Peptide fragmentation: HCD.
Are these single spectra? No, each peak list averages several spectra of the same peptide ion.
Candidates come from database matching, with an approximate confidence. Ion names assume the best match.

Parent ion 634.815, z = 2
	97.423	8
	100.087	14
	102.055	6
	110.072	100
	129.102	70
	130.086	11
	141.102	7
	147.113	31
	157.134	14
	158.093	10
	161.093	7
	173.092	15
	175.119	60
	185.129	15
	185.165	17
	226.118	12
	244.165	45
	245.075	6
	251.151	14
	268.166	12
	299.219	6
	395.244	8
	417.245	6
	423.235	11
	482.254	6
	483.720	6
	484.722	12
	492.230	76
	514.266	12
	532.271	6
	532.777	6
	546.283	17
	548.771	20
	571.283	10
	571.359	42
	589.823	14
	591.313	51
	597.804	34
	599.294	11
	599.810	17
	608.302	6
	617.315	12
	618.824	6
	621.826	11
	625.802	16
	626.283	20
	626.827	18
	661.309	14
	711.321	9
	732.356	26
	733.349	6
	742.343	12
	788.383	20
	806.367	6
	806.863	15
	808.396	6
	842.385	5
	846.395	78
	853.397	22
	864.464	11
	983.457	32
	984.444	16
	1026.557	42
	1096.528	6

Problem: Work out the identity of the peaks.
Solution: 175.119 y1 +R, 417.245 y3 +IE, 546.283 y4 +E, 661.309 y5 +D, 732.356 y6 +A, 846.395 y7 +N, 983.457 y8 +H, 492.230 y8++, 1096.528 y9 +L, 548.771 y9++, 599.294 y10++ +T, 173.092 b2 +AT, 423.235 b4 +LH, 158.093 y1-NH3, 483.720 y8-NH3++, 268.166 b3-H2O, 395.244 a4, 625.802 prec-H2O++, 245.075 internal DE, 251.151 internal LH, 102.055 E immonium, 110.072 H immonium, 733.349 y6 isotope, 984.444 y8 isotope

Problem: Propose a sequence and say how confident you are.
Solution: ATLHNADEIER
Match probability: 99%
Also possible: none

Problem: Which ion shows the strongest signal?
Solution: m/z 110.072 is labelled H immonium, which refers to the immonium ion of histidine.